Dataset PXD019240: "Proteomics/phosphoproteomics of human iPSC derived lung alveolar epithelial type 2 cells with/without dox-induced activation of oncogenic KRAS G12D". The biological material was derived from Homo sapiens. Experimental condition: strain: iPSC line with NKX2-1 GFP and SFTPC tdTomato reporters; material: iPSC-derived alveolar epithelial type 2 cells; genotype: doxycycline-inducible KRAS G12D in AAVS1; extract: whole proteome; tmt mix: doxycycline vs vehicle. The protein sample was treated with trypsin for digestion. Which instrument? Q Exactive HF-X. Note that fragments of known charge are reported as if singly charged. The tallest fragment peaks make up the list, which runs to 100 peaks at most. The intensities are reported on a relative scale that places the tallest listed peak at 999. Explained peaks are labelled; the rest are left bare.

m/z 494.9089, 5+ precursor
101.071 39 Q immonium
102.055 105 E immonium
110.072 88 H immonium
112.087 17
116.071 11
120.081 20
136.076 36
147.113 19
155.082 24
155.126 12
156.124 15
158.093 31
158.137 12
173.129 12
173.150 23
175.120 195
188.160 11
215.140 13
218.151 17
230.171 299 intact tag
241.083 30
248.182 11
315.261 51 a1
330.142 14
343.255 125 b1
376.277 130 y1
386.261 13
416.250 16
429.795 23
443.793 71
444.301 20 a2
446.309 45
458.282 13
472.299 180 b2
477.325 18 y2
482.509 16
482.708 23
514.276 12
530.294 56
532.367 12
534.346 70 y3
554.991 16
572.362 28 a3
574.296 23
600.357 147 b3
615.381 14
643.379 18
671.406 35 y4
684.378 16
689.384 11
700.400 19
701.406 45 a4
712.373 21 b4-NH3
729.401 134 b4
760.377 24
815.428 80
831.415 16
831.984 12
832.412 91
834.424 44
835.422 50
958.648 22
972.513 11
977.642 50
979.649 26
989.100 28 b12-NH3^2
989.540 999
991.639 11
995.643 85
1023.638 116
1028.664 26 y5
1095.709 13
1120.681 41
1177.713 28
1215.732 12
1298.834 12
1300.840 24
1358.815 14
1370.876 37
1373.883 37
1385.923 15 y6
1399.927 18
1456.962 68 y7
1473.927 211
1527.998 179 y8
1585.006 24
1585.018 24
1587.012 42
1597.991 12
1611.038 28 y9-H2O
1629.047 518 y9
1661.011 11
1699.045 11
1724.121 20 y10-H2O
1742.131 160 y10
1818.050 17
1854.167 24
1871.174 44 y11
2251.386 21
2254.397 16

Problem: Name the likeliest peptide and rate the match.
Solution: [+229.1629]-IEQELTAAK[+229.1629]K[+229.1629]HGTK[+229.1629]
Posterior probability: 0.99

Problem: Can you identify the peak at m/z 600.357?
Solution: You are looking at b3 at m/z 600.357, which corresponds to the first 3 residues (IEQ), charge 1+.